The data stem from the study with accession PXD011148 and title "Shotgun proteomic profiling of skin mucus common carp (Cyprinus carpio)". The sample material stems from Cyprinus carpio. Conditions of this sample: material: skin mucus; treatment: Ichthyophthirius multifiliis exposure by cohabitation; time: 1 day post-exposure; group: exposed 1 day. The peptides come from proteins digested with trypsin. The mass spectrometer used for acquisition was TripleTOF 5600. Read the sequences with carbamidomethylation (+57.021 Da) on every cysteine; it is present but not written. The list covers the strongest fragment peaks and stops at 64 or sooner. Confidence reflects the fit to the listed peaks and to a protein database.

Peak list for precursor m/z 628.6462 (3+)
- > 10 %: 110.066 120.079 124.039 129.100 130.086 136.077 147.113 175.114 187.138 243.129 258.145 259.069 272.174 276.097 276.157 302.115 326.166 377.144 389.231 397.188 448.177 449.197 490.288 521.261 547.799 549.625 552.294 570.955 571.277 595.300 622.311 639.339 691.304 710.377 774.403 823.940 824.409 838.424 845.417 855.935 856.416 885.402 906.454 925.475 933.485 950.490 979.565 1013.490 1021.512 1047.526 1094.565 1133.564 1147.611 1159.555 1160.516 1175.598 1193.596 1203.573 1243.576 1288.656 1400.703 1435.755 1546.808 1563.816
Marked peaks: y(1) +K (147.113) | y(2) +E (276.157) | y(5) +SYL (639.339) | y(6) +A (710.377) | y(8) +RL (979.565) | y(8)^2+ (490.288) | y(9)^2+ +D (547.799) | y(12) +NLN (1435.755) | y(13) +Q (1563.816) | y(14)^2+ +M[Oxidation] (855.935) | y(14)^3+ (570.955) | y(15)^2+ +T (906.454) | y(1)-17 (130.086) | y(2)-18 (258.145) | y(13)-17 (1546.808) | b(3)-18 (302.115) | precursor-18^3+ (622.311) | imm. Y (136.077)
Putative IDs:
1) ATM[Oxidation]QNLNDRLASYLEK with an M+1 precursor, probable
Formula: C79H131N23O28S | Calculated mass: 1881.9255 Da | Measured neutral mass: 1882.917 Da (M+1 peak) | Stretches of unproven order: N5-N7, R9-L10, S12-L14